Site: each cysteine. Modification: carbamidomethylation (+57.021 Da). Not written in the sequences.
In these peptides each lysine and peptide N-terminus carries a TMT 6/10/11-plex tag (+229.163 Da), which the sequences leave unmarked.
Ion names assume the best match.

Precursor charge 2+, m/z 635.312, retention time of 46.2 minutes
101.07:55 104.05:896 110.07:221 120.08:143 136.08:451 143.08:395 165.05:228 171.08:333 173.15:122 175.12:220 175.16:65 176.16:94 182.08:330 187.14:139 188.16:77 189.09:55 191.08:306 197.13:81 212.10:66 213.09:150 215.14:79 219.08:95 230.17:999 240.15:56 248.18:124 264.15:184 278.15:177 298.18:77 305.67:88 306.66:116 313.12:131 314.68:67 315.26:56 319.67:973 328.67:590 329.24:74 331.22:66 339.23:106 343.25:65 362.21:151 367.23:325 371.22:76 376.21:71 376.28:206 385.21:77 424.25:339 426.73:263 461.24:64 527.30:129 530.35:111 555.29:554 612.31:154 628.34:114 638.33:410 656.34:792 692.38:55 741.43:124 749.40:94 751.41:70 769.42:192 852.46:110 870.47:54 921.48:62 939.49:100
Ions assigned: immonium M (104.05); immonium H (110.07); immonium Y (136.08); int TS-18 (171.08); y1 (182.08); int TL-28 (187.14); int TS (189.09); int SM-28 (191.08); int TL-18 (197.13); int TL (215.14); int SM (219.08); whole tag (230.17); y2 (313.12); b4-18^2 (319.67); b4^2 (328.67); a1 (339.23); b1 (367.23); b5-18^2 (376.21); b5^2 (385.21); b2 (424.25); b6-18^2 (426.73); a3 (527.30); b3 (555.29); a4 (628.34); b4-18 (638.33); b4 (656.34); a5 (741.43); b5-18 (751.41); b5 (769.42); b6-18 (852.46); b6 (870.47); b7-18 (939.49)
Candidate peptides:
  HGMTLTSMY: 99%
Calculated monoisotopic mass: 1268.6096 Da
Matched intensity: 72%
Bond coverage: 8 of 8
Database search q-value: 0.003
Protein: Transforming growth factor-beta-induced protein ig-h3 (TGFBI, Q15582)
Location: 187-195
Species: Homo sapiens
Precursor neutral mass: 1268.609 Da
Specificity: one end was not made by the enzyme
Residues the ladder does not order: none

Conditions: organism=Homo sapiens. The sample: run type: fraction series; material: corneal stroma tissue (surgical lenticule); clinical group: myopia; tmt channels: low myopia (3 pools) and high myopia (3 pools); fraction: fraction 8. Protease used: trypsin. Spectra from Q Exactive, fragmentation method HCD.